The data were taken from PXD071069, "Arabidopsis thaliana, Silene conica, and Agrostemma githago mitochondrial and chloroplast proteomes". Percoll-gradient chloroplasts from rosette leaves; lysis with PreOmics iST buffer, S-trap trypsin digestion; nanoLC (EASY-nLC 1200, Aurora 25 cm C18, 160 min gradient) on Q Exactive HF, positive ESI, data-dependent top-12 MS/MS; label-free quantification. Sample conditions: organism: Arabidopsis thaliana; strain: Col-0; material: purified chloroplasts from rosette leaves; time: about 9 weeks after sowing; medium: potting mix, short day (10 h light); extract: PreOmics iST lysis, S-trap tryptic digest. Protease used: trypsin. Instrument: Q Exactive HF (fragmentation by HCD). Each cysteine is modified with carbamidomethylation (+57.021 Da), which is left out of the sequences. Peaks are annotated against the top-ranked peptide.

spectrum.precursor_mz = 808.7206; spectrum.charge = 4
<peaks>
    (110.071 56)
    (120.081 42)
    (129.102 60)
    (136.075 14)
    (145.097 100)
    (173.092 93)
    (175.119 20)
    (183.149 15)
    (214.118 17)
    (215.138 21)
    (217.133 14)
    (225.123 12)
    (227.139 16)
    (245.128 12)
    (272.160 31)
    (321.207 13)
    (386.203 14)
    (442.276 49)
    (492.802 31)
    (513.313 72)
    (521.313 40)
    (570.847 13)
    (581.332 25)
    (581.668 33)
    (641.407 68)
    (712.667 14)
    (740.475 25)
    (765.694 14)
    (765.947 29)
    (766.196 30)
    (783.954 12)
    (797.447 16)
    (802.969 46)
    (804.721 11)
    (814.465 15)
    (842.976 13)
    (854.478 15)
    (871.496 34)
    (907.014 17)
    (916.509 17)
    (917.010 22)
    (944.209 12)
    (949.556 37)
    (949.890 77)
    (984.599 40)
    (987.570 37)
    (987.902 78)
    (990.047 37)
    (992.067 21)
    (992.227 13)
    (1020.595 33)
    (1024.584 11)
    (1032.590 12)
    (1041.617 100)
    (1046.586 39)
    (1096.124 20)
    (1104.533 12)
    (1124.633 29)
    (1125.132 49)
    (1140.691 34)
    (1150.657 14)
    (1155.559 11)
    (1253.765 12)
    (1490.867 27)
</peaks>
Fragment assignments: 175.119 [y(1) +R], 442.276 [y(4) +GPL], 513.313 [y(5) +A], 641.407 [y(6) +K], 321.207 [y(6)++], 740.475 [y(7) +V], 984.599 [y(9) +PF], 492.802 [y(9)++], 1041.617 [y(10) +G], 521.313 [y(10)++], 1140.691 [y(11) +V], 570.847 [y(11)++], 1253.765 [y(12) +L], 802.969 [y(15)++ +GFF], 871.496 [y(16)++ +H], 581.332 [y(16)+++], 907.014 [y(17)++ +A], 992.067 [y(19)++ +GL], 949.556 [y(27)+++], 987.570 [y(28)+++ +N], 1020.595 [y(29)+++ +V], 765.694 [y(29)++++], 173.092 [b(2) +TA], 272.160 [b(3) +V], 386.203 [b(4) +N], 1150.657 [b(11)], 1490.867 [b(15)], 814.465 [b(16)++ +H], 842.976 [b(17)++ +G], 916.509 [b(18)++ +F], 990.047 [b(19)++ +F], 1046.586 [b(20)++ +L], 1096.124 [b(21)++ +V], 1124.633 [b(22)++ +G], 1024.584 [y(10)-NH3], 765.947 [y(14)-NH3++], 145.097 [a(2)], 214.118 [int. VN], 217.133 [int. PF-CO], 245.128 [int. PF], 110.071 [imm. H], 120.081 [imm. F], 581.668 [y(16)+++ 13C], 917.010 [b(18)++ 13C], 949.890 [y(27)+++ 13C], 987.902 [y(28)+++ 13C], 1125.132 [b(22)++ 13C]
Best match: TAVNPLLRGVEVGLAHGFFLVGPFVKAGPLR
Estimated confidence: confident, 99%
Also possible: none
Bond coverage: 19 of 30; Protein match: Photosystem I reaction center subunit XI, chloroplastic (PSAL, Q9SUI4); Location: 96-126